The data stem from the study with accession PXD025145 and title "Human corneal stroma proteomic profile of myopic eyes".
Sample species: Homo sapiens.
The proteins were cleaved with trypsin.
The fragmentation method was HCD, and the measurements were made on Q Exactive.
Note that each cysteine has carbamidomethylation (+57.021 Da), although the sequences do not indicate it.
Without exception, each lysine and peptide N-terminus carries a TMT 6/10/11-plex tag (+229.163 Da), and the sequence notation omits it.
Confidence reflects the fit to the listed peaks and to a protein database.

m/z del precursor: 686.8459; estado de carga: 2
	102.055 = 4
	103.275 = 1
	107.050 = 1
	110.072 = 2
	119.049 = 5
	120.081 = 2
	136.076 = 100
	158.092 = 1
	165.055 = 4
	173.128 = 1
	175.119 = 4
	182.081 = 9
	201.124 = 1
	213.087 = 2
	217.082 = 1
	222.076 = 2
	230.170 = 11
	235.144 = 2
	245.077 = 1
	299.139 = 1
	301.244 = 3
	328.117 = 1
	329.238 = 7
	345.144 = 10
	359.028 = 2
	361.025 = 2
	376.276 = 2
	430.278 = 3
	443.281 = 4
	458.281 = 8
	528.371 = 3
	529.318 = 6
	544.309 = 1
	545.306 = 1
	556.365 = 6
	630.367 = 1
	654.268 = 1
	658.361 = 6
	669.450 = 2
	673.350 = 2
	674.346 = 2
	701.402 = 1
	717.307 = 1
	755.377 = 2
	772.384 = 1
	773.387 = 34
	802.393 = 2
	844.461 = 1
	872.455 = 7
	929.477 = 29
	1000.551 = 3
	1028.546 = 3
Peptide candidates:
1. VEAEDVGVYY	firm, 99%
Cleavage: one end was not made by the enzyme; Stretches of unproven order: none
Peak annotations: imm(E) (102.06) | imm(Y) (136.08) | y1 (182.08) | int(ED-CO) (217.08) | tag ion (230.17) | int(ED) (245.08) | a1 (301.24) | b1 (329.24) | y2 (345.14) | b2 (458.28) | b3 (529.32) | a4 (630.37) | b4 (658.36) | b5-H2O (755.38) | b5 (773.39) | a6 (844.46) | b6 (872.46) | b7 (929.48) | a8 (1000.55) | b8 (1028.55)